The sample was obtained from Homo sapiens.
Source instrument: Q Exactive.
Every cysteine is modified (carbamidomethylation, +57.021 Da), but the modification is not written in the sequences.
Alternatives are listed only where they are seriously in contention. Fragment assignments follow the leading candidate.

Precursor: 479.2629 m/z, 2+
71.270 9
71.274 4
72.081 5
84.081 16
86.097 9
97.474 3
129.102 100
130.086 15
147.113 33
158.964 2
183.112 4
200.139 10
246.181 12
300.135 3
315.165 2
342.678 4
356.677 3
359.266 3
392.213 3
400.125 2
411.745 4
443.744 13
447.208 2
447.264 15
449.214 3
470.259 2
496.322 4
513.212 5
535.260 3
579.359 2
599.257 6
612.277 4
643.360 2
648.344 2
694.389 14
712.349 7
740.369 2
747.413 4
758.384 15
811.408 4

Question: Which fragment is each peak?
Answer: 72.081 -> V immonium; 84.081 -> K-NH3 immonium; 86.097 -> L/I immonium; 129.102 -> y1-H2O; 130.086 -> y1-NH3; 147.113 -> y1; 183.112 -> b2-NH3; 200.139 -> b2; 246.181 -> y2; 300.135 -> b5 2+; 315.165 -> b3; 356.677 -> b6 2+; 359.266 -> y3; 400.125 -> internal DM[Oxidation]H; 411.745 -> y7-CH4SO 2+; 443.744 -> y7 2+; 447.264 -> precursor-CH4SO 2+; 470.259 -> precursor-H2O 2+; 496.322 -> y4; 513.212 -> internal DM[Oxidation]HL; 535.260 -> b5-CH4SO; 579.359 -> y5-CH4SO; 599.257 -> b5; 643.360 -> y5; 648.344 -> b6-CH4SO; 694.389 -> y6-CH4SO; 712.349 -> b6; 740.369 -> y6-H2O; 747.413 -> b7-CH4SO; 758.384 -> y6; 811.408 -> b7

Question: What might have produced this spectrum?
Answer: AKDM[Oxidation]HLVK (prob. 0.99)

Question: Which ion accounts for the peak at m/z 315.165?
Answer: The peak at m/z 315.165 is the ion b3, which here means the first 3 residues (AKD), charge 1+.

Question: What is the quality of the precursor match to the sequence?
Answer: Against the calculated m/z of 479.2629, the error is -0.1 ppm.

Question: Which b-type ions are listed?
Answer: b2, b3, b5, b6 and b7.